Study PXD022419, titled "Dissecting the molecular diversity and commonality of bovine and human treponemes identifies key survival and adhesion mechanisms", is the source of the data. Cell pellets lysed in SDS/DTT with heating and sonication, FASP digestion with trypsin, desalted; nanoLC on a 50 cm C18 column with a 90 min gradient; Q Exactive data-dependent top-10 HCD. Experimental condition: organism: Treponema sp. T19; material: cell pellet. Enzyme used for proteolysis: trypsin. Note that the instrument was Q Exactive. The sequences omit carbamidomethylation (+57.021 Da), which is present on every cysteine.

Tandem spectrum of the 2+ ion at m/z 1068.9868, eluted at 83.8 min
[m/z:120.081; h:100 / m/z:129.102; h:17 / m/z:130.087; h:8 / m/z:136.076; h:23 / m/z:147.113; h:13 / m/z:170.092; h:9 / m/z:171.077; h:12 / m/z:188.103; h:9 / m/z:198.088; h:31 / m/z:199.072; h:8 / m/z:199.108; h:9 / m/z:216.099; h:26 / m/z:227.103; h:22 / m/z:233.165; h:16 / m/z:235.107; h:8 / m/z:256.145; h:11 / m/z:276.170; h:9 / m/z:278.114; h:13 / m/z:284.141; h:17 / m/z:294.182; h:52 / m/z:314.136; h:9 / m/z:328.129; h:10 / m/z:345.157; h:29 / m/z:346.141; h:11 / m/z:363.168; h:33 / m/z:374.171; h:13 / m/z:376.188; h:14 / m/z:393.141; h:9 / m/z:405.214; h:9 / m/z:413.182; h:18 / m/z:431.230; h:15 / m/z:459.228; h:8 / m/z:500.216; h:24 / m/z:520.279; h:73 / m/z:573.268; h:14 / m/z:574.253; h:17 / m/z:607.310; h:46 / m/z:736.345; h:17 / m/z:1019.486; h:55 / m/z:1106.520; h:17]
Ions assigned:
147.113 y1
294.182 y2
520.279 y4
607.310 y5
1019.486 y8
1106.520 y9
216.099 b2
363.168 b3
129.102 y1-H2O
130.087 y1-NH3
276.170 y2-H2O
405.214 y3-H2O
198.088 b2-H2O
199.072 b2-NH3
345.157 b3-H2O
346.141 b3-NH3
459.228 b4-NH3
573.268 b5-H2O
574.253 b5-NH3
188.103 a2
199.108 internal PE-CO
227.103 internal PE
235.107 internal SF
256.145 internal PW-CO
278.114 internal YN
284.141 internal PW
314.136 internal ESP
374.171 internal PEF
376.188 internal FID
393.141 internal DYN
413.182 internal PWE
500.216 internal SPWE
120.081 Imm-F
136.076 Imm-Y
Peptide candidates: {"QSFIDYNYSPWESPEFK": "99%"}
Mods: none; Formula: C101H133N21O31; Calculated monoisotopic mass: 2135.9476 Da; Precursor error: +5.3 ppm; Observed mass: 2135.959 Da